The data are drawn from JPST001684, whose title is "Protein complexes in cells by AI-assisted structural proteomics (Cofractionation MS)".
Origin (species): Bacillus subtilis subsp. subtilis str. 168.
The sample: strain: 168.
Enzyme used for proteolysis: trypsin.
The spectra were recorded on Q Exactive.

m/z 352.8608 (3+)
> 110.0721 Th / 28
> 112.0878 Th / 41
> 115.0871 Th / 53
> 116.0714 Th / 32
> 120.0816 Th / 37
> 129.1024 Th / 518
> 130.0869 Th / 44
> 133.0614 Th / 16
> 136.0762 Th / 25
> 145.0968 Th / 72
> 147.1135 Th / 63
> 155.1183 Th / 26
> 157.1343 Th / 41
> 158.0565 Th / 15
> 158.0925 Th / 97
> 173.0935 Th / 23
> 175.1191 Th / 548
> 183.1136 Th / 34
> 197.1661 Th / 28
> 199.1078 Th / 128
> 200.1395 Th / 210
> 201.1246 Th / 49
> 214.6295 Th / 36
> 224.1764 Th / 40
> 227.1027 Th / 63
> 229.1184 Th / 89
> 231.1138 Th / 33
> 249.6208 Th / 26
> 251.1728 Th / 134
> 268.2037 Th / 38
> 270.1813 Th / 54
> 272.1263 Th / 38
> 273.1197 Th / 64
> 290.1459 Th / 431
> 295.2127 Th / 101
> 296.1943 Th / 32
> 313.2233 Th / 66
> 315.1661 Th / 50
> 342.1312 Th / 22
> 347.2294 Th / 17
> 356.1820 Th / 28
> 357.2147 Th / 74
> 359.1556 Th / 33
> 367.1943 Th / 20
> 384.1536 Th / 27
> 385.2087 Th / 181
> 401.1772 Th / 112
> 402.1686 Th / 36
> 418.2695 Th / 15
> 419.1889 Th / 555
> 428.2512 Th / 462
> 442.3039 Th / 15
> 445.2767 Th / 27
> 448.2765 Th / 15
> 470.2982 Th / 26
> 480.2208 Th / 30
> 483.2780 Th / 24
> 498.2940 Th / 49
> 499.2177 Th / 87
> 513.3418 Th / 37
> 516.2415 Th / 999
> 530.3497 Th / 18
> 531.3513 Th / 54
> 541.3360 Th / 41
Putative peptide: AKLDIPEDR 99%
Elemental formula: C45H77N13O16
Theoretical neutral mass: 1055.5611 Da
Explained intensity: 70%
Protein match: Beta sliding clamp (dnaN, P05649)
Observed mass: 1055.561 Da
Order not fixed by the main ion series: A1-K2
Peaks accounted for: 175.1191 (y1), 290.1459 (y2), 419.1889 (y3), 516.2415 (y4), 315.1661 (y5++), 200.1395 (b2), 313.2233 (b3), 428.2512 (b4), 214.6295 (b4++), 541.3360 (b5), 158.0925 (y1-NH3), 273.1197 (y2-NH3), 401.1772 (y3-H2O), 499.2177 (y4-NH3), 249.6208 (y4-H2O++), 183.1136 (b2-NH3), 295.2127 (b3-H2O), 296.1943 (b3-NH3), 513.3418 (a5), 199.1078 (int(PE-CO)), 201.1246 (int(LD-CO)), 227.1027 (int(PE)), 229.1184 (int(LD)), 342.1312 (int(PED)), 357.2147 (int(KLD)), 470.2982 (int(KLDI)), 112.0878 (Imm-R-NH3)